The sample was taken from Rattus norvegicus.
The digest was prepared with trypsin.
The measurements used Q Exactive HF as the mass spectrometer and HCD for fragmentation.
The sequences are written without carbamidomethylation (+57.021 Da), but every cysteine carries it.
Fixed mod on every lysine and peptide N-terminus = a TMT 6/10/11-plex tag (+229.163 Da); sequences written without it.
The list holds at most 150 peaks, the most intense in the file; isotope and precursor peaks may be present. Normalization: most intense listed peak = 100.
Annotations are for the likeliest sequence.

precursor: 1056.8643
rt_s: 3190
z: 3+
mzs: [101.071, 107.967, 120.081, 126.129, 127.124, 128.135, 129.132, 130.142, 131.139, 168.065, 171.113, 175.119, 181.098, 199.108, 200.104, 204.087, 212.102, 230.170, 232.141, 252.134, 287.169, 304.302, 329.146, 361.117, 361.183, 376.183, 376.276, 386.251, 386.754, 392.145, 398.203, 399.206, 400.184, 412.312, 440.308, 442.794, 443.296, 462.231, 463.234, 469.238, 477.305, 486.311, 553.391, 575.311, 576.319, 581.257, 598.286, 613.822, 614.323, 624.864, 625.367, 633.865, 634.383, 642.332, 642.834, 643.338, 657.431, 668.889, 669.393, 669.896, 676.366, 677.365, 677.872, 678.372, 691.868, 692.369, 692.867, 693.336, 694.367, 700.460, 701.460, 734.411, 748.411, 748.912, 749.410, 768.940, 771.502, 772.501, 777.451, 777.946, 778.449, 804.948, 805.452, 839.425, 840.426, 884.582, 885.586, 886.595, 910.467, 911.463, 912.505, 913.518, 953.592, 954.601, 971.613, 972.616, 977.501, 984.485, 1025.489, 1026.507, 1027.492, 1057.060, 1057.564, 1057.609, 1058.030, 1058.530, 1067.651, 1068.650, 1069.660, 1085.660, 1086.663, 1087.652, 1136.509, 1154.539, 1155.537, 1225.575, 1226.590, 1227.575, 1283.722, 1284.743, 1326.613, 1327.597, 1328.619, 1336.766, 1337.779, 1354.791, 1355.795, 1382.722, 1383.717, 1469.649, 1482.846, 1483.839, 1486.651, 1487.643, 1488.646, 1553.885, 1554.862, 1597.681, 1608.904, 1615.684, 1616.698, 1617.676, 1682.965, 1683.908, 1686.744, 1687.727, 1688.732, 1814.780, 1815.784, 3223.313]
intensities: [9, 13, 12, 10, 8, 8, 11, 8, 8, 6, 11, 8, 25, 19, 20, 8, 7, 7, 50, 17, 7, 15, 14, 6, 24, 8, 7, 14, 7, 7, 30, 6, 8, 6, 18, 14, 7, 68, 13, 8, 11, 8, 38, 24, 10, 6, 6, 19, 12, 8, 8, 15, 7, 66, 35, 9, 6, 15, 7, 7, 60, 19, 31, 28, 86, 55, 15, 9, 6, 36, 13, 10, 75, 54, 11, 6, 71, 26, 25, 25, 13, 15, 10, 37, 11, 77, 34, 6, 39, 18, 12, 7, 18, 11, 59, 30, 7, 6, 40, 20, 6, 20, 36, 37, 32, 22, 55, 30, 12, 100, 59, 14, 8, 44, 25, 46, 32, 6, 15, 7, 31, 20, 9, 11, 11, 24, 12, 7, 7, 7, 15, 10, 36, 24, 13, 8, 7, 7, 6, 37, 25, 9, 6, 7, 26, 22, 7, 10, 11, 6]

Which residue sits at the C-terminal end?
Arginine, symbol R.

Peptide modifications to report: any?
Modifications to report: none.

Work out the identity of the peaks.
175.119: y1 +R; 232.141: y2 +G; 361.183: y3 +E; 181.098: y3 2+; 462.231: y4 +T; 575.311: y5 +L; 676.366: y6 +T; 839.425: y7 +Y; 910.467: y8 +A; 1025.489: y9 +D; 1154.539: y10 +E; 1225.575: y11 +A; 1326.613: y12 +T; 1486.651: y13 +C; 1615.684: y14 +E; 1686.744: y15 +A; 1814.780: y16 +Q; 440.308: b2 +PI; 553.391: b3 +I; 700.460: b4 +F; 771.502: b5 +A; 884.582: b6 +L; 971.613: b7 +S; 1085.660: b8 +N; 1354.791: b11 +PTA; 1482.846: b12 +Q; 1553.885: b13 +A; 1136.509: y10-H2O; 1469.649: y13-NH3; 1597.681: y14-H2O; 953.592: b7-H2O; 1067.651: b8-H2O; 1336.766: b11-H2O; 1337.779: b11-NH3; 412.312: a2; 171.113: int(PT-CO); 199.108: int(PT); 200.104: int(AQ); 212.102: int(NP); 329.146: int(QAE); 361.117: int(AEC); 398.203: int(PTAQ); 400.184: int(SNPT); 469.238: int(PTAQA); 598.286: int(PTAQAE); 101.071: imm. Q; 120.081: imm. F; 230.170: intact tag; 126.129: reporter; 127.124: reporter; 128.135: reporter; 129.132: reporter; 130.142: reporter; 131.139: reporter; 399.206: int(PTAQ) M+1; 463.234: y4 M+1; 576.319: y5 M+1; 677.365: y6 M+1; 701.460: b4 M+1; 772.501: b5 M+1; 840.426: y7 M+1; 885.586: b6 M+1; 886.595: b6 M+2; 911.463: y8 M+1; 954.601: b7-H2O M+1; 972.616: b7 M+1; 1068.650: b8-H2O M+1; 1069.660: b8-H2O M+2; 1086.663: b8 M+1; 1155.537: y10 M+1; 1355.795: b11 M+1; 1483.839: b12 M+1; 1487.643: y13 M+1; 1488.646: y13 M+2; 1616.698: y14 M+1; 1815.784: y16 M+1

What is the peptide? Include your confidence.
PIIFALSNPTAQAECTAEDAYTLTEGR 0.99

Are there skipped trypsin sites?
Zero.

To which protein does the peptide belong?
Malic enzyme (Me2, A0A0G2K502), residues 428 to 454.